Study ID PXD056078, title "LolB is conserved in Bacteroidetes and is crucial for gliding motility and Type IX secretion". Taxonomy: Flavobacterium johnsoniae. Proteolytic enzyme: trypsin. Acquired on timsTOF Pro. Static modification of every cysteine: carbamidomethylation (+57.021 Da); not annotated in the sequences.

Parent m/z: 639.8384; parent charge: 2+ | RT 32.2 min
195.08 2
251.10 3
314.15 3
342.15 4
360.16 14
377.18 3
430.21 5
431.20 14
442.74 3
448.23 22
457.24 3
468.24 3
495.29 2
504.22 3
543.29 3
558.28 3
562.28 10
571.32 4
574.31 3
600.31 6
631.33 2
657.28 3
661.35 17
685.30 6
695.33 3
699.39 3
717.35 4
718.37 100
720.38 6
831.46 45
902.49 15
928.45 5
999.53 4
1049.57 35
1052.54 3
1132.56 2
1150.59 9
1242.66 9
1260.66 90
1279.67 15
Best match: QTFALGVNDVSK [99%]
Precursor mass error: +0.5 ppm
Share of listed intensity explained: 60%
Protein's organism: Flavobacterium johnsoniae
Stretches of unproven order: N8-S11
Annotated peaks:
195.08 2 ?
251.10 3 ?
314.15 3 ?
342.15 4 ?
360.16 14 b3-NH3
377.18 3 b3
430.21 5 b4-H2O
431.20 14 b4-NH3
442.74 3 y9-H2O++
448.23 22 ?
457.24 3 ?
468.24 3 ?
495.29 2 ?
504.22 3 ?
543.29 3 b5-H2O
558.28 3 ?
562.28 10 y5
571.32 4 ?
574.31 3 ?
600.31 6 b6-H2O
631.33 2 prec-NH3++
657.28 3 ?
661.35 17 y6
685.30 6 ?
695.33 3 ?
699.39 3 b7-H2O
717.35 4 ?
718.37 100 y7
720.38 6 ?
831.46 45 y8
902.49 15 y9
928.45 5 b9-H2O
999.53 4 ?
1049.57 35 y10
1052.54 3 ?
1132.56 2 b11
1150.59 9 y11
1242.66 9 ?
1260.66 90 ?
1279.67 15 ?